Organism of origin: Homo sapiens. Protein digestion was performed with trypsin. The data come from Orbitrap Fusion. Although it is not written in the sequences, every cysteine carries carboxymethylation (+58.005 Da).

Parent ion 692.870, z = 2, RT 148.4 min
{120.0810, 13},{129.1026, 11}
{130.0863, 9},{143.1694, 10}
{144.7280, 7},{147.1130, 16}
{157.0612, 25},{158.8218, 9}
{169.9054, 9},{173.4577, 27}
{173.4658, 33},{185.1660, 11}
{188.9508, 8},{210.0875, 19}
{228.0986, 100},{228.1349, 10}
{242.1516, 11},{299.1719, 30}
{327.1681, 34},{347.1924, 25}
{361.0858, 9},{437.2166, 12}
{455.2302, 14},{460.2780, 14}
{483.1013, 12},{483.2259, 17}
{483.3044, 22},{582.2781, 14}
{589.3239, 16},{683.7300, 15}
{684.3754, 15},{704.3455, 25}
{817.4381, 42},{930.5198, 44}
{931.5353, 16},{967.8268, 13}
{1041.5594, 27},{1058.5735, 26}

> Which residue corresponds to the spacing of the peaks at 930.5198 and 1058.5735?
The spacing of 128.0537 matches glutamine (Q), whose residue mass is 128.0586.

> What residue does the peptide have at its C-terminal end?
Lysine [K].

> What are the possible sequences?
[Formyl]-QAVQILDELAEK, fairly high

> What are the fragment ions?
y1 +K	147.1130
y3 +AE	347.1924
y4 +L	460.2780
y5 +E	589.3239
y6 +D	704.3455
y7 +L	817.4381
y8 +I	930.5198
y9 +Q	1058.5735
b1 +[Formyl]-Q	157.0612
b2 +A	228.0986
b3 +V	327.1681
b4 +Q	455.2302
y1-H2O	129.1026
y1-NH3	130.0863
y9-NH3	1041.5594
b2-H2O	210.0875
b4-H2O	437.2166
a3	299.1719
int(VQ)	228.1349
int(QI)	242.1516

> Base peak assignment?
Ion: b2. m/z: 228.0986. Corresponds to the first 2 residues (QA), charge 1+.